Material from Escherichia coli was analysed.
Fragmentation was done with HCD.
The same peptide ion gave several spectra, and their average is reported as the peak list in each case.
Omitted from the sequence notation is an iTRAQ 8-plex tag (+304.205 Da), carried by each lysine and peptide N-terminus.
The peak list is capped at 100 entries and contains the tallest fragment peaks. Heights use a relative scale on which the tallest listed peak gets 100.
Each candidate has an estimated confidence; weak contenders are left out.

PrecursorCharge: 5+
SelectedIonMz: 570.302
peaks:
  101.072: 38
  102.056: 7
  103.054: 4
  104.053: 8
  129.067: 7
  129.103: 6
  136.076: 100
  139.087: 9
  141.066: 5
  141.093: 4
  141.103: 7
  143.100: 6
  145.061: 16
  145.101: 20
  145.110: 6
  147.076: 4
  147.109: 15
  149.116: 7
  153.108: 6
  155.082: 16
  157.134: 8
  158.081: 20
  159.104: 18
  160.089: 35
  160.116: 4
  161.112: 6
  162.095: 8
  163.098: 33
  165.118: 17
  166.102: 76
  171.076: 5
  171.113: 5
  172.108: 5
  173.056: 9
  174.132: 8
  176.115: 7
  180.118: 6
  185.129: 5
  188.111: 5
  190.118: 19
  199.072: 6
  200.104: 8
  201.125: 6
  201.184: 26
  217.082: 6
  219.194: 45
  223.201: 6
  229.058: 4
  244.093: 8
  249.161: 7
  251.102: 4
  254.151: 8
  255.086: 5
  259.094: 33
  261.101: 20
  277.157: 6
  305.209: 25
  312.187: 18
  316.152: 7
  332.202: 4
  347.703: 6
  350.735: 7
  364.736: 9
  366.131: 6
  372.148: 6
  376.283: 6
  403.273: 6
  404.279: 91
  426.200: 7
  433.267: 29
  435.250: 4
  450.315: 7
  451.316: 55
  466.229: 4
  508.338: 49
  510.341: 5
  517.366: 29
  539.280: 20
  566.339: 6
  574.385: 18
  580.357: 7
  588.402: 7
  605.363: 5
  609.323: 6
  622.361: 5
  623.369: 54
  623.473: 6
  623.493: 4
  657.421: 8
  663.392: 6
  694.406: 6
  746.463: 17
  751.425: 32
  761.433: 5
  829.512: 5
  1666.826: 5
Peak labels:
y1	451.316
y2	508.338
y3	623.369
y3++	312.187
y4	694.406
y4++	347.703
y5	751.425
b1	404.279
b2	517.366
b3	574.385
b5	746.463
y3-H2O	605.363
b4-H2O	657.421
b6-H2O	829.512
a1	376.283
N[+0.9840]GA internal	244.093
ISD internal	316.152
SDY internal	366.131
N[+0.9840]GAQ internal	372.148
imm. Q	101.072
imm. E	102.056
imm. Y	136.076
cleaved tag	305.209
Sequence: VIGTATSEN[+0.9840]GAQAISDYLGAN[+0.9840]GK, 90%
Chemical formula: C108[13C]14H199N31[15N]2O44 | Share of listed intensity explained: 43% | Cleavages seen: 9 of 22 | Residues whose order the peaks leave open: T4-A5, T6-L18